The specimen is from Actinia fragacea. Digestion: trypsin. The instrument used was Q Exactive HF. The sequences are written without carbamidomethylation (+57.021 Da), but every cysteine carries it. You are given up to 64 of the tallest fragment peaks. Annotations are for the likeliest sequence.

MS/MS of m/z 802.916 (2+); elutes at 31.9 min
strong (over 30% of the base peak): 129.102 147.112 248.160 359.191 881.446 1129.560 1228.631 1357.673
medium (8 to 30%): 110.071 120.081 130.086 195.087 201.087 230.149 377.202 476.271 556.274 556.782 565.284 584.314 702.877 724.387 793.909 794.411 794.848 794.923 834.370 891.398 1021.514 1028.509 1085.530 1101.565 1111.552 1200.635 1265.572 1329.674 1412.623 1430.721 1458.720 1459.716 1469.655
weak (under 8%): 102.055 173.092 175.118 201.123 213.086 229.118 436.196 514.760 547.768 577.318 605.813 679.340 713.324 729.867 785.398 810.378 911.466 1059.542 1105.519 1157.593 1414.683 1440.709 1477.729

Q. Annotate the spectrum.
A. 147.112 is y1 +K; 248.160 is y2 +T; 377.202 is y3 +E; 476.271 is y4 +V; 577.318 is y5 +T; 724.387 is y6 +F; 1021.514 is y9 +PAE; 702.877 is y12^2 +INR; 201.087 is b2 +AE; 584.314 is b5 +INR; 881.446 is b8 +PAE; 1028.509 is b9 +F; 514.760 is b9^2; 1129.560 is b10 +T; 565.284 is b10^2; 1228.631 is b11 +V; 1357.673 is b12 +E; 679.340 is b12^2; 1458.720 is b13 +T; 729.867 is b13^2; 129.102 is y1-18; 130.086 is y1-17; 230.149 is y2-18; 359.191 is y3-18; 1111.552 is b10-18; 556.274 is b10-18^2; 605.813 is b11-18^2; 1440.709 is b13-18; 173.092 is a2; 1101.565 is a10; 1200.635 is a11; 1329.674 is a12; 1430.721 is a13; 793.909 is p-18^2; 201.123 is int(TV); 229.118 is int(VE); 102.055 is immonium E; 120.081 is immonium F; 794.411 is p-18^2 iso1; 1459.716 is b13 iso1

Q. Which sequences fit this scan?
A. AEINRPAEFTVETK - very strong, 99%

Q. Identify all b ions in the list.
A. b2, b5, b8, b9, b10, b11, b12 and b13.

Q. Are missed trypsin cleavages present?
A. No site was missed.

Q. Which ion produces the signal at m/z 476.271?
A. m/z 476.271 is due to y4, that is, the last 4 residues (VETK), charge 1+.

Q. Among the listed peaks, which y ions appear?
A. y1, y2, y3, y4, y5, y6, y9 and y12.